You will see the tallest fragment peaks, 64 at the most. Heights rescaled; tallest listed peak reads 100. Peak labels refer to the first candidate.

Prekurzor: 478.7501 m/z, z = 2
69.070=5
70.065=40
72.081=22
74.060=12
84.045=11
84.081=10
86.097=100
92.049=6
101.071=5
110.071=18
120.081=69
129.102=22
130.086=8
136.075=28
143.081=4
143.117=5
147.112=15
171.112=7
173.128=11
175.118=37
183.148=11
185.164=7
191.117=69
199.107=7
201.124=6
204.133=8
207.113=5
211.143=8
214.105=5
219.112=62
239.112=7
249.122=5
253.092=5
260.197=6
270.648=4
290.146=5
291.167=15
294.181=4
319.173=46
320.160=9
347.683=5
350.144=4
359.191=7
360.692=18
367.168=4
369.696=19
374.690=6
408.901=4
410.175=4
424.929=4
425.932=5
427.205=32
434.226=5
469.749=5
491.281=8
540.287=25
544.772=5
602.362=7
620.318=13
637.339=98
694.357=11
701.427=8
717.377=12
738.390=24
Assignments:
175.118: y(1) +R
290.146: y(2) +D
427.205: y(3) +H
540.287: y(4) +L
270.648: y(4)++
637.339: y(5) +P
319.173: y(5)++
738.390: y(6) +T
369.696: y(6)++
219.112: b(2) +AF
320.160: b(3) +T
410.175: y(3)-NH3
620.318: y(5)-NH3
360.692: y(6)-H2O++
434.226: y(7)-H2O++
191.117: a(2)
469.749: precursor-H2O++
171.112: internal TP-CO
183.148: internal PL-CO
199.107: internal TP
211.143: internal PL
249.122: internal FT
253.092: internal HD
70.065: immonium P
74.060: immonium T
86.097: immonium L/I
110.071: immonium H
120.081: immonium F
Putative peptide: AFTPLHDR (almost certain, 99%)
Modifications: none
Chemical formula: C43H65N13O12
Precursor error: -2.0 ppm
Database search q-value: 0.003
Order not shown by the fragments: A1-F2

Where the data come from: enzyme=trypsin. Instrument: Q Exactive, HCD.